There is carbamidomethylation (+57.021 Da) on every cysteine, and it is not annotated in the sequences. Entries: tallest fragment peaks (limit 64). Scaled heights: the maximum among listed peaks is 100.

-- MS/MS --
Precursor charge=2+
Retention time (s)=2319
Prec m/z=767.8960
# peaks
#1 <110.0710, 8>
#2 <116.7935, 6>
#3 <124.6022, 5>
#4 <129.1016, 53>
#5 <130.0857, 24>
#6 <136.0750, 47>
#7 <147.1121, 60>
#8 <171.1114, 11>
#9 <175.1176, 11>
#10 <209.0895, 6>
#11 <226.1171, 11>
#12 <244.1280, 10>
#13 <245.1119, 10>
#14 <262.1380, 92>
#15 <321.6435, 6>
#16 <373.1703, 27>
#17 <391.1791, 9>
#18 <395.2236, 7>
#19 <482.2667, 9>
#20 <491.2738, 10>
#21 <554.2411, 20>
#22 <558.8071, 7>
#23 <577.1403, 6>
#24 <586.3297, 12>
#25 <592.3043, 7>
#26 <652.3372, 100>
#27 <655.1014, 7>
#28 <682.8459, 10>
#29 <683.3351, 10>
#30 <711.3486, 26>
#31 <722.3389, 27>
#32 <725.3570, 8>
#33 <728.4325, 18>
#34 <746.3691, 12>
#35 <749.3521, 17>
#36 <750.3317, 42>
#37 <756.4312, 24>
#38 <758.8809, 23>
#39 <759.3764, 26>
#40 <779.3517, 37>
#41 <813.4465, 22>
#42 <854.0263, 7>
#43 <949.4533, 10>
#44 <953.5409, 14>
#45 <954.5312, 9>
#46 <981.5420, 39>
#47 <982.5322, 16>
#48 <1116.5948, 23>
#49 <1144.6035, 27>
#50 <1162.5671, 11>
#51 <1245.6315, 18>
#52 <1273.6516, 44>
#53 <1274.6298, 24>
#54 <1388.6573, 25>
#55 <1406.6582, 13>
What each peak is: 147.1121 is y1, 262.1380 is y2, 391.1791 is y3, 554.2411 is y4, 779.3517 is y7, 949.4533 is y9, 1162.5671 is y11, 682.8459 is y13++, 711.3486 is y14++, 171.1114 is b2, 586.3297 is b6, 756.4312 is b8, 813.4465 is b9, 981.5420 is b11, 491.2738 is b11++, 1144.6035 is b12, 1273.6516 is b13, 1388.6573 is b14, 129.1016 is y1-H2O, 130.0857 is y1-NH3, 244.1280 is y2-H2O, 245.1119 is y2-NH3, 373.1703 is y3-H2O, 482.2667 is b11-H2O++, 728.4325 is a8, 953.5409 is a11, 758.8809 is precursor-H2O++, 759.3764 is precursor-NH3++, 226.1171 is GPA internal, 136.0750 is immonium Y
Peptide matches:
- IGTTGRGIGPAYEDK (prob. 0.99)
Modifications: none | Formula: C66H107N19O23 | Calculated mass: 1533.7787 Da | Precursor error: -0.8 ppm | Explained intensity: 65% | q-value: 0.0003 | Precursor neutral mass: 1533.777 Da | Stretches of unproven order: G5-R6, G7-I8, P10-A11

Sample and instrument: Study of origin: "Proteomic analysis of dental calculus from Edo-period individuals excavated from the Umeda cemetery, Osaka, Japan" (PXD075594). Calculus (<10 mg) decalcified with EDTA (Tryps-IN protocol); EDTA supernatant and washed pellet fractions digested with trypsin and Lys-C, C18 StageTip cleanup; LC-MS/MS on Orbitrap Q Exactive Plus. The digesting enzyme was trypsin. The spectra come from Q Exactive Plus, and fragmentation was by HCD.